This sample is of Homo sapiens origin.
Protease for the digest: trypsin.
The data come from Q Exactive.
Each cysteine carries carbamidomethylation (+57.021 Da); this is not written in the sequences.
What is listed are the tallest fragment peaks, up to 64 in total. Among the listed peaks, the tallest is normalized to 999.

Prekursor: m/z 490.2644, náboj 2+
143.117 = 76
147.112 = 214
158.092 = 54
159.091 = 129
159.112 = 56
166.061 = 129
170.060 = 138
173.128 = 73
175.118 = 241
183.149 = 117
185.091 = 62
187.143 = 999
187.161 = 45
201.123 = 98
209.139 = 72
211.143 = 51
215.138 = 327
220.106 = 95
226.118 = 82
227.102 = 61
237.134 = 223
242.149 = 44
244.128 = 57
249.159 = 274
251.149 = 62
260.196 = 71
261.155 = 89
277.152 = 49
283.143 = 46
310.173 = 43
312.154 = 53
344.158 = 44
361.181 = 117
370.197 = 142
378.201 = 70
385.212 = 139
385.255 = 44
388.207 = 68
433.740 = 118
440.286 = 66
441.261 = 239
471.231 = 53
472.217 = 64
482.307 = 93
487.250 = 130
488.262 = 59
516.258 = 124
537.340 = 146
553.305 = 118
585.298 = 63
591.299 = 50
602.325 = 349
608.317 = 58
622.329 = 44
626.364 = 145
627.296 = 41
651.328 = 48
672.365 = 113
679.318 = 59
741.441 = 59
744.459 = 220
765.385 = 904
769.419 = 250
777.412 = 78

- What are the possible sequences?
  TLYIQGER, probability 0.95

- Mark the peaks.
  158.092 [y1-NH3], 175.118 [y1], 187.143 [a2], 215.138 [b2], 344.158 [y3-NH3], 361.181 [y3], 378.201 [b3], 471.231 [y4-H2O], 472.217 [y4-NH3], 585.298 [y5-NH3], 602.325 [y5], 765.385 [y6]

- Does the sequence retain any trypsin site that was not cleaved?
  No missed sites.

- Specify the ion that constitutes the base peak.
  Peak at m/z 187.143, assigned a2: the first 2 residues (TL), charge 1+, minus CO.

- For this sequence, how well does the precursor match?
  The m/z calculates to 490.2640, so the error is +0.8 ppm.